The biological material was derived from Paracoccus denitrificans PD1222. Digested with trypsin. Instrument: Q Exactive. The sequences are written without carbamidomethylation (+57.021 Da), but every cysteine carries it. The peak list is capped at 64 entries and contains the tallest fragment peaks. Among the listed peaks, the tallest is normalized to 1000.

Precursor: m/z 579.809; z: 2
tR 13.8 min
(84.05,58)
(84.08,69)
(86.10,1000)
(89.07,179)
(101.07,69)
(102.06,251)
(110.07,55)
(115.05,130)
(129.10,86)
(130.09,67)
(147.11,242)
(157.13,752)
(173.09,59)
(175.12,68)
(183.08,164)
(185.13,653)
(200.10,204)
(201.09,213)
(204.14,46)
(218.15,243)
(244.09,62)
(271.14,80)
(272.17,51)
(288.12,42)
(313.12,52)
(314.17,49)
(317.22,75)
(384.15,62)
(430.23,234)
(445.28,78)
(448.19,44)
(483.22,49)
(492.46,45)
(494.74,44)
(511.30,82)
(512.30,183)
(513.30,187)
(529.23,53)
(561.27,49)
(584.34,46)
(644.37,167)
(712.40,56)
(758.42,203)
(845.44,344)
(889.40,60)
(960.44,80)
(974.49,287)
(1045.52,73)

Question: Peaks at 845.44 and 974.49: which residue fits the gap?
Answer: They sit 129.05 apart, and that matches glutamate (E) (residue mass 129.04).

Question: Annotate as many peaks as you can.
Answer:
147.11: y1 +K
218.15: y2 +A
317.22: y3 +V
445.28: y4 +Q
644.37: y6 +AQ
758.42: y7 +N
845.44: y8 +S
974.49: y9 +E
1045.52: y10 +A
185.13: b2 +LA
314.17: b3 +E
129.10: y1-H2O
130.09: y1-NH3
157.13: a2
173.09: int. AE-CO
183.08: int. AE-H2O
200.10: int. AQ
201.09: int. AE
288.12: int. AES
84.05: imm. E-H2O
84.08: imm. K-NH3
86.10: imm. L/I
101.07: imm. Q
102.06: imm. E

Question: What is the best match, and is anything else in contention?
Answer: LAESNAQQVAK
Confidence: 0.99

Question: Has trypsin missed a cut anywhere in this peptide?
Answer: Missed cleavages: none.

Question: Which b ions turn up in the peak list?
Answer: b2 and b3.